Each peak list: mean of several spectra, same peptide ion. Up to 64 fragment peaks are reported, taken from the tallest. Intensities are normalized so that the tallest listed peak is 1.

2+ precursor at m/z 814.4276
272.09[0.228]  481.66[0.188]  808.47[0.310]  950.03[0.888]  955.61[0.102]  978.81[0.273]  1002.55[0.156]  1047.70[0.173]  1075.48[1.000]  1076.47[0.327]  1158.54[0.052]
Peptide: HYQDEFAAIPLVPK
Confidence in the match: fairly confident
Modifications: none; Chemical formula: C77H114N18O21; Bond coverage: 4 of 13; Protein: Cell division protein DedD (dedD, P09549); Protein positions: 33-46
Assigned peaks: 1075.48 = b9 | 1076.47 = b9 iso1 | 808.47 = y8 | 481.66 = b8²⁺ | 955.61 = y9

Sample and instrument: Sample organism: Escherichia coli. The method of fragmentation was HCD. Fragment tolerance: 0.5 m/z.